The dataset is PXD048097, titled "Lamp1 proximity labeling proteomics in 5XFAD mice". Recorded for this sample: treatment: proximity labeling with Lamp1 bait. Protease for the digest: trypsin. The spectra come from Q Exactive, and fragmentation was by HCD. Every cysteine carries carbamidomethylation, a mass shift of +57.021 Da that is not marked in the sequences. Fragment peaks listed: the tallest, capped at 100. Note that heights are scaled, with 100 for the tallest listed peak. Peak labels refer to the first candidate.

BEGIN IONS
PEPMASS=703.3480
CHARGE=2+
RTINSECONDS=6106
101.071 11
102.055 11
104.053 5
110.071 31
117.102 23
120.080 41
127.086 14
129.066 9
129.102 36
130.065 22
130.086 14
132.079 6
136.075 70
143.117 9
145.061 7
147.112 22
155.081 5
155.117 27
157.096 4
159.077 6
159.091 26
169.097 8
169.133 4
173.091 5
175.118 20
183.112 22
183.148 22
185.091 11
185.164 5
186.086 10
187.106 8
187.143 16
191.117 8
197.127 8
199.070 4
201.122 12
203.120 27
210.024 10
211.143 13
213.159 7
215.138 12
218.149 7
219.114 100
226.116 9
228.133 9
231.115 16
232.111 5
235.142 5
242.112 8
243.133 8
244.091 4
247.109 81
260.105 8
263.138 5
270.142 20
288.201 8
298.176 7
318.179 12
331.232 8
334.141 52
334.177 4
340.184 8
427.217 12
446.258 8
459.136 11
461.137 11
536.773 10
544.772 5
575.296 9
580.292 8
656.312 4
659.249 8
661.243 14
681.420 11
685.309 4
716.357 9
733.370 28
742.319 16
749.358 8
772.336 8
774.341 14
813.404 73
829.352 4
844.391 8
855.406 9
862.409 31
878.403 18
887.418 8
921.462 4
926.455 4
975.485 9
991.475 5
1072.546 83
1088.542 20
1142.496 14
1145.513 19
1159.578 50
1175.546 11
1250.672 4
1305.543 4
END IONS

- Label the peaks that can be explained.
  147.112 y(1) +K
218.149 y(2) +A
331.232 y(3) +L
446.258 y(4) +D
575.296 y(5) +E
733.370 y(7) +SA
862.409 y(8) +E
975.485 y(9) +I
1072.546 y(10) +P
536.773 y(10)²⁺
1159.578 y(11) +S
580.292 y(11)²⁺
247.109 b(2) +M[Oxidation]V
334.141 b(3) +S
129.102 y(1)-H2O
130.086 y(1)-NH3
201.122 y(2)-NH3
844.391 y(8)-H2O
183.112 b(2)-CH4SO
270.142 b(3)-CH4SO
219.114 a(2)
298.176 int. SPI
340.184 int. PIE
427.217 int. SPIE
102.055 imm E
104.053 imm M

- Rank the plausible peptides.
  M[Oxidation]VSPIESAEDLAK [confident]

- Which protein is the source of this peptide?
  Glutamate receptor 3 (Gria3, Q9Z2W9), residues 655 to 667; the same sequence is also encoded elsewhere (other genes: 3).